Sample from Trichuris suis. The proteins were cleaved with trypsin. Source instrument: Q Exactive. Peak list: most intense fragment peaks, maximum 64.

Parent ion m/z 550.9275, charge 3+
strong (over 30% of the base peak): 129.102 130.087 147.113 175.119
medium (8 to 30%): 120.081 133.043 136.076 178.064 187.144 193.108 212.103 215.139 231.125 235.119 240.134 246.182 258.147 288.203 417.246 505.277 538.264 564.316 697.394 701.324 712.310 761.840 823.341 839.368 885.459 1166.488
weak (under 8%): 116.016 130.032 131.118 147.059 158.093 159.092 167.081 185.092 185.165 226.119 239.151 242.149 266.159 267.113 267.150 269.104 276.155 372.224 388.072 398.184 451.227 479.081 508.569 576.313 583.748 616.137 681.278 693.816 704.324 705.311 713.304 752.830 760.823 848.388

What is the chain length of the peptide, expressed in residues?
Length: 13 residues.

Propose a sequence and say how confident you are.
  IQKDPNDQC(pam)SFER [90%]

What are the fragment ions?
{"175.119": "y1", "451.227": "y3", "226.119": "y3^2", "538.264": "y4", "712.310": "y5", "1166.488": "y9", "583.748": "y9^2", "705.311": "y11^2", "242.149": "b2", "158.093": "y1-NH3", "823.341": "y6-NH3", "760.823": "y12-NH3^2", "564.316": "b5-H2O", "120.081": "F immonium"}